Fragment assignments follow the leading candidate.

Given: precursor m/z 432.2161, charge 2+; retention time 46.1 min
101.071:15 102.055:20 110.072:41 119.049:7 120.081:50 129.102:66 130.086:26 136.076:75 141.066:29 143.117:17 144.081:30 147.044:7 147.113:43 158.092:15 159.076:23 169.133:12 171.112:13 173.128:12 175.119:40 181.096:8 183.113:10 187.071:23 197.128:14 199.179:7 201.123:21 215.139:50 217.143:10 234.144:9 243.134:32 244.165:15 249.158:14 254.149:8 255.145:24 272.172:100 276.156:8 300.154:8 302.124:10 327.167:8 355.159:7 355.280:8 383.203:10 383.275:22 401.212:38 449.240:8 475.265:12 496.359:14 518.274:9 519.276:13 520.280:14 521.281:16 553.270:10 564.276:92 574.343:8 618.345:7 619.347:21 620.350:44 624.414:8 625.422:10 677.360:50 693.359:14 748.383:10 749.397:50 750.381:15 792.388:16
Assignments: y1 +R (175.119), y2 +P (272.172), y3 +E (401.212), y4 +Y (564.276), y5 +L (677.360), y6 +D (792.388), b2 +AD (187.071), b3 +L (300.154), y1-17 (158.092), y2-17 (255.145), y3-18 (383.203), a2 (159.076), Imm-E (102.055), Imm-Y (136.076)
Candidates, best first: {"ADLYEPR": 0.99}
Mods: none; Molecular formula: C38H58N10O13; Theoretical neutral mass: 862.4185 Da; From protein: Electrogenic aspartate/glutamate antiporter SLC25A13, mitochondrial (Slc25a13, Q9QXX4); Species: Mus musculus; Neutral mass: 862.418 Da

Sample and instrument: Sampled organism(s): Mus musculus. The sample: genotype: wild type; material: heart; extract: integral membrane fraction (carbonate-extracted); time: adult. Protease used: trypsin.